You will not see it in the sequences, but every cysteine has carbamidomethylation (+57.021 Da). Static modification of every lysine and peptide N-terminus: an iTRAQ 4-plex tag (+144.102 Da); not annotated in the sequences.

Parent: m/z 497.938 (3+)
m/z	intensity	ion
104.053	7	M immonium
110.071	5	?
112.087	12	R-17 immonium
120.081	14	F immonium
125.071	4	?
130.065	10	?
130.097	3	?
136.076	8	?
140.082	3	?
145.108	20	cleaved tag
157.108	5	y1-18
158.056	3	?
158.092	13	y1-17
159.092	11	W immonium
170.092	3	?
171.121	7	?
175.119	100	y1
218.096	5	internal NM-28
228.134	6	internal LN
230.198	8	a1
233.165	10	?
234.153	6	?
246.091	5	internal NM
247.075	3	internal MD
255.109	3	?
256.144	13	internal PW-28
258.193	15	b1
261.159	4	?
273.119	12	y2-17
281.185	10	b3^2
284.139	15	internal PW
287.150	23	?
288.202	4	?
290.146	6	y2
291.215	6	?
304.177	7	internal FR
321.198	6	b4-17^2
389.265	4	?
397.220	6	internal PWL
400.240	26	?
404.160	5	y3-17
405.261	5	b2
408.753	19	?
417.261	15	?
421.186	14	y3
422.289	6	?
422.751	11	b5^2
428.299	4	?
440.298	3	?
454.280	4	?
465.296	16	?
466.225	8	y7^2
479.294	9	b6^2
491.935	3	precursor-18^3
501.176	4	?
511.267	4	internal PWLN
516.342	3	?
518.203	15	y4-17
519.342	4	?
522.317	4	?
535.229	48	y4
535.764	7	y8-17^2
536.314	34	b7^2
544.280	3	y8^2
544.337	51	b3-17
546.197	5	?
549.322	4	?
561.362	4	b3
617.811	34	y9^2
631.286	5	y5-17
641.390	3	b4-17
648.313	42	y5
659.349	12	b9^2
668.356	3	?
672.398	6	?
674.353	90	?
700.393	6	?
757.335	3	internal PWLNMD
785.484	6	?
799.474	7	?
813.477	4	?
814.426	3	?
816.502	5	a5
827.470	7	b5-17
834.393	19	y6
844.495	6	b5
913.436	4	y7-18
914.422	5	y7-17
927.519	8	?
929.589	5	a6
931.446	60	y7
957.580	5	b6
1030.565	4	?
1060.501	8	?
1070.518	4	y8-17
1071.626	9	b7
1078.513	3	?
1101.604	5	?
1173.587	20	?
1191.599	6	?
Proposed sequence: LFRPWLNMDR
P(correct): 0.99
Lower-ranked matches: none close
Modified residues: only the fixed ones
Elemental formula: C66[13C]3H106N19[15N]O15S
Monoisotopic mass: 1490.7938 Da
Neutral mass: 1490.792 Da
Order not shown by the fragments: none

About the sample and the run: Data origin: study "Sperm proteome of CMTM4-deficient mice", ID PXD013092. Source organism: Mus musculus. Sample conditions: material: sperm; itraq mix: Cmtm4 knockout and wild type. The peptides come from proteins digested with trypsin. The experiment used Q Exactive as its mass spectrometer.